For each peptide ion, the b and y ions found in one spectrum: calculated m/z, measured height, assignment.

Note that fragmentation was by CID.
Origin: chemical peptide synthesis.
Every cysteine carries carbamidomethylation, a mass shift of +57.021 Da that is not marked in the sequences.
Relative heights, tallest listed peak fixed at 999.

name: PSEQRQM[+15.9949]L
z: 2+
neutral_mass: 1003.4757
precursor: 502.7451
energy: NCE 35
MZ: [185.092, 279.137, 314.135, 363.680, 407.196, 437.198, 442.193, 454.219, 563.297, 598.294, 691.356, 726.353, 820.398, 907.430]
relInt: [227, 136, 136, 136, 91, 999, 182, 136, 272, 227, 500, 227, 681, 590]
label: ["b(2)", "y(2)", "b(3)", "b(6)^2+", "y(3)", "b(7)^2+", "b(4)", "y(7)^2+", "y(4)", "b(5)", "y(5)", "b(6)", "y(6)", "y(7)"]

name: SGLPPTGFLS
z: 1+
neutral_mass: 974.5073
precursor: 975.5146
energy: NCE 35
MZ: [553.298, 610.320, 621.324, 718.377, 757.388, 831.461, 870.472]
relInt: [10, 30, 20, 999, 170, 40, 380]
label: ["b(6)", "b(7)", "y(6)", "y(7)", "b(8)", "y(8)", "b(9)"]

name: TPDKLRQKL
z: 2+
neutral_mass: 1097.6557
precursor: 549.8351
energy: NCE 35
MZ: [199.108, 260.197, 314.135, 393.271, 420.240, 442.230, 450.785, 484.288, 499.311, 544.357, 657.441, 711.415, 785.536, 839.473, 900.562]
relInt: [40, 20, 140, 380, 40, 140, 519, 999, 320, 100, 220, 60, 280, 60, 80]
label: ["b(2)", "y(2)", "b(3)", "y(6)^2+", "b(7)^2+", "b(4)", "y(7)^2+", "b(8)^2+", "y(8)^2+", "y(4)", "y(5)", "b(6)", "y(6)", "b(7)", "y(7)"]

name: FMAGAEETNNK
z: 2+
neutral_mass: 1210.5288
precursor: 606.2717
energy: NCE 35
MZ: [261.156, 279.116, 350.153, 375.199, 403.188, 407.175, 467.217, 476.246, 478.212, 532.737, 734.332, 736.297, 805.369, 837.345, 862.390, 933.427, 951.388, 1064.468, 1065.431]
relInt: [20, 220, 80, 40, 20, 30, 130, 190, 100, 50, 270, 260, 90, 30, 340, 999, 20, 10, 30]
label: ["y(2)", "b(2)", "b(3)", "y(3)", "y(7)^2+", "b(4)", "y(9)^2+", "y(4)", "b(5)", "y(10)^2+", "y(6)", "b(7)", "y(7)", "b(8)", "y(8)", "y(9)", "b(9)", "y(10)", "b(10)"]

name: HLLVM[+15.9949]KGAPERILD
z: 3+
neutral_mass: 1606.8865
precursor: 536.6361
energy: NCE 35
MZ: [247.129, 251.150, 305.673, 360.213, 364.234, 369.720, 371.708, 398.231, 407.227, 433.749, 435.738, 463.303, 482.276, 499.785, 546.797, 573.303, 610.338, 622.837, 624.848, 645.357, 679.379, 735.921, 737.932, 738.433, 742.409, 813.446, 866.492, 870.468, 998.563]
relInt: [14, 304, 43, 29, 58, 43, 275, 58, 14, 246, 174, 145, 29, 29, 58, 58, 232, 87, 29, 43, 999, 362, 29, 145, 608, 101, 29, 695, 29]
label: ["y(2)", "b(2)", "b(5)^2+", "y(3)", "b(3)", "b(6)^2+", "y(6)^2+", "b(7)^2+", "y(7)^2+", "b(8)^2+", "y(8)^2+", "b(4)", "b(9)^2+", "y(9)^2+", "b(10)^2+", "y(10)^2+", "b(5)", "y(11)^2+", "b(11)^2+", "y(5)", "y(12)^2+", "y(13)^2+", "b(13)^2+", "b(6)", "y(6)", "y(7)", "b(8)", "y(8)", "y(9)"]

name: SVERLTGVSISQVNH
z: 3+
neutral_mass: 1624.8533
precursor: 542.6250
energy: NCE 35
MZ: [185.098, 187.108, 249.127, 270.120, 292.643, 293.171, 316.150, 343.695, 349.185, 369.188, 372.206, 392.701, 421.740, 442.235, 465.256, 470.746, 472.251, 497.247, 521.270, 565.314, 577.812, 584.279, 585.336, 629.344, 655.862, 678.878, 686.383, 697.363, 720.384, 735.899, 743.405, 769.918, 784.395, 842.473, 929.505, 940.485, 1042.589]
relInt: [20, 50, 10, 70, 50, 10, 10, 60, 110, 220, 70, 190, 280, 80, 290, 120, 60, 330, 280, 370, 30, 999, 420, 210, 170, 270, 90, 240, 330, 50, 100, 80, 280, 280, 120, 20, 50]
label: ["y(3)^2+", "b(2)", "y(4)^2+", "y(2)", "y(5)^2+", "b(5)^2+", "b(3)", "b(6)^2+", "y(6)^2+", "y(3)", "b(7)^2+", "y(7)^2+", "b(8)^2+", "y(8)^2+", "b(9)^2+", "y(9)^2+", "b(4)", "y(4)", "y(10)^2+", "b(11)^2+", "y(11)^2+", "y(5)", "b(5)", "b(12)^2+", "y(12)^2+", "b(13)^2+", "b(6)", "y(6)", "y(13)^2+", "b(14)^2+", "b(7)", "y(14)^2+", "y(7)", "b(8)", "b(9)", "y(9)", "b(10)"]

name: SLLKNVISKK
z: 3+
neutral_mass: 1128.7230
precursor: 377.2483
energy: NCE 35
MZ: [147.113, 201.123, 238.166, 287.700, 314.207, 328.211, 344.721, 362.240, 408.769, 428.269, 442.302, 465.311, 475.324, 492.316, 521.853, 556.345, 655.414, 688.435]
relInt: [30, 110, 30, 10, 130, 30, 30, 390, 60, 10, 30, 999, 110, 20, 40, 40, 190, 20]
label: ["y(1)", "b(2)", "y(4)^2+", "y(5)^2+", "b(3)", "b(6)^2+", "y(6)^2+", "y(3)", "y(7)^2+", "b(8)^2+", "b(4)", "y(8)^2+", "y(4)", "b(9)^2+", "y(9)^2+", "b(5)", "b(6)", "y(6)"]

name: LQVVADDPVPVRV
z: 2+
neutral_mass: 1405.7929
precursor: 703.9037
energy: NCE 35
MZ: [242.150, 274.187, 341.218, 440.287, 448.745, 470.309, 511.324, 569.377, 583.332, 626.351, 645.364, 647.362, 666.430, 741.378, 781.457, 838.430, 896.484, 937.499, 967.521, 1066.589, 1133.620, 1165.658]
relInt: [160, 110, 160, 100, 10, 999, 80, 40, 40, 100, 360, 60, 420, 240, 140, 20, 220, 719, 390, 350, 190, 320]
label: ["b(2)", "y(2)", "b(3)", "b(4)", "y(8)^2+", "y(4)", "b(5)", "y(5)", "y(11)^2+", "b(6)", "b(12)^2+", "y(12)^2+", "y(6)", "b(7)", "y(7)", "b(8)", "y(8)", "b(9)", "y(9)", "y(10)", "b(11)", "y(11)"]

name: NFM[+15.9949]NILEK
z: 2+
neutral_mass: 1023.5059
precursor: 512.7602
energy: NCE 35
MZ: [147.113, 262.119, 276.155, 382.205, 389.239, 409.154, 455.739, 502.324, 523.197, 616.366, 636.281, 749.365, 763.402, 878.408, 910.470]
relInt: [18, 210, 175, 35, 280, 123, 666, 53, 18, 386, 158, 123, 999, 105, 18]
label: ["y(1)", "b(2)", "y(2)", "y(6)^2+", "y(3)", "b(3)", "y(7)^2+", "y(4)", "b(4)", "y(5)", "b(5)", "b(6)", "y(6)", "b(7)", "y(7)"]

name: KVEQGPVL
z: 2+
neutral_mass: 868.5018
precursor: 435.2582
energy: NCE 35
MZ: [132.102, 228.171, 243.140, 320.177, 328.223, 357.213, 369.711, 385.245, 485.272, 513.303, 542.293, 639.346, 642.346, 738.414]
relInt: [150, 50, 40, 60, 50, 140, 200, 170, 140, 130, 50, 50, 140, 999]
label: ["y(1)", "b(2)", "b(4)^2+", "b(6)^2+", "y(3)", "b(3)", "b(7)^2+", "y(4)", "b(4)", "y(5)", "b(5)", "b(6)", "y(6)", "b(7)"]